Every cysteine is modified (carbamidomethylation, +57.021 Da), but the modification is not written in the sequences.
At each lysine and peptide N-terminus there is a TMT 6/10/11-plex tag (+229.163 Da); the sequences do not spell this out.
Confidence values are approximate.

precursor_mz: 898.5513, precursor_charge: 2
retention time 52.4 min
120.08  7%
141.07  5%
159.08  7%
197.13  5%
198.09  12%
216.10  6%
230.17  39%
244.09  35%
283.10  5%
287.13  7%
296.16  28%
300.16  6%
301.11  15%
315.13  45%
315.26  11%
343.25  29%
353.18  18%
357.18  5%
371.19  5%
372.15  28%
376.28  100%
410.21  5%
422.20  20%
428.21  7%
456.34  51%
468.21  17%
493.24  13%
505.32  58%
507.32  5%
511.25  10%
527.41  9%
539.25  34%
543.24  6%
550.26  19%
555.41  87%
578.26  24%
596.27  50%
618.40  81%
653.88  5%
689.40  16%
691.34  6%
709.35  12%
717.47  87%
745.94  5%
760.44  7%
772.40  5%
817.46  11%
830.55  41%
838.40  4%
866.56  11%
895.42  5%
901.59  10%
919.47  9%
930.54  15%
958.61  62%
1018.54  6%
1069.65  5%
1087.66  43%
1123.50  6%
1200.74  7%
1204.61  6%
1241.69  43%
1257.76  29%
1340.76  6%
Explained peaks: y1 at 376.28, y5 at 760.44, y6 at 817.46, y7 at 930.54, y10 at 1241.69, y11 at 1340.76, b1 at 343.25, b2 at 456.34, b3 at 555.41, b6 at 866.56, a1 at 315.26, a3 at 527.41, intact tag at 230.17
Peptide call: ILVPVDLGPATDK
Assignment confidence: 99%
Formula: C77[13C]8H144N16[15N]2O23
Calculated monoisotopic mass: 1795.0861 Da
Precursor error: +1.1 ppm
Backbone bonds with an ion: 7 of 12
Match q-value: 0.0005
Precursor neutral mass: 1795.088 Da

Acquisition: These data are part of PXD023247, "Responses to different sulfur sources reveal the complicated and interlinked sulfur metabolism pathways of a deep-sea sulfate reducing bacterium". The analysed material came from Oceanidesulfovibrio marinus. The sample: run type: fraction series; strain: CS1; material: cells. The digesting enzyme was trypsin. Mass spectrometer Q Exactive Plus, fragmentation HCD.